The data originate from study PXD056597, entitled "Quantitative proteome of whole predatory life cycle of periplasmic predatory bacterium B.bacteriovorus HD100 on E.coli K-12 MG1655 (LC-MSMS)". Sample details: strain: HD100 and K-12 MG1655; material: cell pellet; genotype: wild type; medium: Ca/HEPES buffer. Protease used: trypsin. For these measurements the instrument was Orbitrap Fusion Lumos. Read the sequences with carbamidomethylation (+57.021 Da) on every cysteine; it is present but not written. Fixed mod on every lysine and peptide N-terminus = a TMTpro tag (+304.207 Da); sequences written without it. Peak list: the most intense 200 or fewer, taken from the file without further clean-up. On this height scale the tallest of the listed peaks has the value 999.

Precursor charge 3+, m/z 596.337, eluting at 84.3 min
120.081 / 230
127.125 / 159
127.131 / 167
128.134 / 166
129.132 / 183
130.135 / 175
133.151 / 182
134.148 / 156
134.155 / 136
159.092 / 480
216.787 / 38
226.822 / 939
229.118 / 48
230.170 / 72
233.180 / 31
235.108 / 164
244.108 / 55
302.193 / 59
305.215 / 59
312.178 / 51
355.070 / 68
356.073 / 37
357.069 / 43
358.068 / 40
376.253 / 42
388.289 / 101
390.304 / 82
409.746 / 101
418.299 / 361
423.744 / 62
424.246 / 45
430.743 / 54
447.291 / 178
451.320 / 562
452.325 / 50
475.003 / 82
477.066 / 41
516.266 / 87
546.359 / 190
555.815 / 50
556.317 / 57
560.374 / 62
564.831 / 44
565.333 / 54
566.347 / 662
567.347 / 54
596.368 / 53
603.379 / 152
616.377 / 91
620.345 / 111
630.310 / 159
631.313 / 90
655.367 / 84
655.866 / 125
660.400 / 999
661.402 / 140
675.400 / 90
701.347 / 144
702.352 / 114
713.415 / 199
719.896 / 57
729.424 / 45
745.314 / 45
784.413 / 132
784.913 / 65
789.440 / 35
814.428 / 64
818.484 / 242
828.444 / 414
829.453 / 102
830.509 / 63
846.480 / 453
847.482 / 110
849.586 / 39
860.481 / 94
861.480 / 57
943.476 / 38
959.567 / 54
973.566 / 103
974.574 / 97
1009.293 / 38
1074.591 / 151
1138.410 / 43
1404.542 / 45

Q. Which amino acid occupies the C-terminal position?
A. Residue: lysine (K).

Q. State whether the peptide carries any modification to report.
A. No, nothing to report.

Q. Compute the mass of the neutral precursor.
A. The expression (m/z − 1.00728) × 3 evaluates to 1785.989 Da.

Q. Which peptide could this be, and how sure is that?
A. IQGGWLDFDK
Confidence: very high

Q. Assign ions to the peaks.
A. 120.081 imm F, 127.125 reporter, 127.131 reporter, 128.134 reporter, 129.132 reporter, 130.135 reporter, 133.151 reporter, 134.148 reporter, 134.155 reporter, 159.092 imm W, 229.118 internal-LD, 244.108 internal-GW, 305.215 tag ion, 390.304 a1, 418.299 b1, 451.320 y1, 452.325 y1 13C, 546.359 b2, 566.347 y2, 567.347 y2 13C, 603.379 b3, 660.400 b4, 661.402 b4 13C, 713.415 y3, 818.484 a5, 828.444 y4, 829.453 y4 13C, 846.480 b5, 847.482 b5 13C, 959.567 b6, 1074.591 b7
Likely interfering peptide: AAIDNAIHQAQELANGFHR, charge 4, m/z 595.82; its peaks: 312.178 y2, 447.291 b2, 516.266 y4, 560.374 b3, 630.310 y5, 675.400 b4, 701.347 y6, 789.440 b5, 814.428 y7, 860.481 b6, 943.476 y8, 973.566 b7